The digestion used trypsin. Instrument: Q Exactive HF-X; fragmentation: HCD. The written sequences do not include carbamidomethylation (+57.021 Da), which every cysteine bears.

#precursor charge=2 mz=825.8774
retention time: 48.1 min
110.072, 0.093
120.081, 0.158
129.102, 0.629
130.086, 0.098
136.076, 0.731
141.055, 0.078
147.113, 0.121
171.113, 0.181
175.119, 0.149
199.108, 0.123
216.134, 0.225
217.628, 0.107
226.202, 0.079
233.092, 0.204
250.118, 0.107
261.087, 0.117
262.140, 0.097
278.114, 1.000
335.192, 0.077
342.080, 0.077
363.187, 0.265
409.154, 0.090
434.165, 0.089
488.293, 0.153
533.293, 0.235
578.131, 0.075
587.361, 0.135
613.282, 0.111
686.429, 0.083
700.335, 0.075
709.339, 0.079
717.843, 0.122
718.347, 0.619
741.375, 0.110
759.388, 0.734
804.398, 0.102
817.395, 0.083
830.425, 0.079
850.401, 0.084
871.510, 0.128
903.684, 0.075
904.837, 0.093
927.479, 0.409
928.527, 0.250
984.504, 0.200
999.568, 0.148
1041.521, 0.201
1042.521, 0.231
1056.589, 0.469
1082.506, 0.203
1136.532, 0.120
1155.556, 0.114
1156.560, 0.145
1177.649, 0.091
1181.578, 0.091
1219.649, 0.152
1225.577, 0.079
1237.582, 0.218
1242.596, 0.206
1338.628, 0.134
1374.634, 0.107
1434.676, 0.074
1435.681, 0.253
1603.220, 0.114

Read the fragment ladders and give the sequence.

Precursor m/z 825.8774 at 2+ works out to 1649.740 Da neutral mass.

Reading from the C-terminal end, the y series starts at water plus a proton (19.018):
y1 147.113: +128.095 = K
y2 262.140: +115.027 = D
y3 363.187: +101.047 = T
y5 533.293: +170.106 = a gap that may be A + V, or G + L/I (this step gives no order)
y7 759.388: +226.095 = a gap that may be E + P (this step gives no order)
y8 830.425: +71.037 = A
y9 927.479: +97.054 = P
y10 984.504: +57.025 = G
y11 1041.521: +57.017 = G
y12 1155.556: +114.035 = N
y13 1242.596: +87.040 = S
What is left from the last y ion to MH+: 408.15 = residues not identified by this step

b ladder from the N-terminus, baseline proton = 1.007:
b2 278.114: +277.107 = a gap that may be N + Y (this step gives no order)
b3 409.154: +131.040 = M

Together the steps give <gap 277.107>MSNGGPA<gap 226.095><gap 170.106>TDK, with each open stretch written as its mass.

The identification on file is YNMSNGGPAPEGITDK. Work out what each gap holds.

YN accounts for the 277.107 gap (calc. 277.106).
PE accounts for the 226.095 gap (calc. 226.095).
GI accounts for the 170.106 gap (calc. 170.106).
Its calculated mass is 1649.736 Da, and the precursor gives 1649.740.

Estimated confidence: confident
Assignments: 129.102 [y1-H2O] | 130.086 [y1-NH3] | 136.076 [imm Y] | 147.113 [y1] | 171.113 [int(GI)] | 250.118 [a2] | 261.087 [b2-NH3] | 262.140 [y2] | 278.114 [b2] | 363.187 [y3] | 409.154 [b3] | 533.293 [y5] | 613.282 [y13-NH3^2+] | 741.375 [y7-H2O] | 759.388 [y7] | 830.425 [y8] | 927.479 [y9] | 984.504 [y10] | 1041.521 [y11] | 1042.521 [y11 M+1] | 1155.556 [y12] | 1156.560 [y12 M+1] | 1225.577 [y13-NH3] | 1242.596 [y13]